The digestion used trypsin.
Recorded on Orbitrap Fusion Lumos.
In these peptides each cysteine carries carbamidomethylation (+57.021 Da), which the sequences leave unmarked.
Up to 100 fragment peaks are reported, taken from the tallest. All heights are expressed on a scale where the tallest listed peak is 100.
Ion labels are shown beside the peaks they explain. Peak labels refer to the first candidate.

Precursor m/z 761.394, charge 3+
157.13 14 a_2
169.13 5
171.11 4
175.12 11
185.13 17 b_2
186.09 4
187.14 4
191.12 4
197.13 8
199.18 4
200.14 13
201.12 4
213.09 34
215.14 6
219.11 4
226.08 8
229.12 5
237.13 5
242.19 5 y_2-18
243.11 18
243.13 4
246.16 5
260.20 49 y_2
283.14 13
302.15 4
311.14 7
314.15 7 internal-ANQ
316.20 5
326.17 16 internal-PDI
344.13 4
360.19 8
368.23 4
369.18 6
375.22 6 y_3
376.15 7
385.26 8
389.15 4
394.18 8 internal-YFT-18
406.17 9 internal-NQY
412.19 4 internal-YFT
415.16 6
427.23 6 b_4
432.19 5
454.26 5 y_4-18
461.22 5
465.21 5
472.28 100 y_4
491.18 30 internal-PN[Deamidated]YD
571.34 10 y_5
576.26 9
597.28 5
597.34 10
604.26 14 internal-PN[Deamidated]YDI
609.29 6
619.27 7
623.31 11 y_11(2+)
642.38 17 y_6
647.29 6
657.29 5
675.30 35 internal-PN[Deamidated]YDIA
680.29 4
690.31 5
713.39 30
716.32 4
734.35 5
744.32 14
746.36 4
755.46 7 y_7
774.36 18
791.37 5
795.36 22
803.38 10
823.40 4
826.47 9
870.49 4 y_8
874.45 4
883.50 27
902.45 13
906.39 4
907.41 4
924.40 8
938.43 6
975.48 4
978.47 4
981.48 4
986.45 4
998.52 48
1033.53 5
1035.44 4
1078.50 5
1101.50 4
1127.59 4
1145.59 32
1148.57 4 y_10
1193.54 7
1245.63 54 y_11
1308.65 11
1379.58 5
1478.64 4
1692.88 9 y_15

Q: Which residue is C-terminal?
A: K (lysine).

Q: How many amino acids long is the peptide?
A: 20 residues long.

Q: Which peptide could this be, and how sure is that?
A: LANQYFTAKPN[Deamidated]YDIAVPDIK (0.98)

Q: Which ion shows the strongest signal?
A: The peak at m/z 472.28 is y_4: the last 4 residues (PDIK), charge 1+.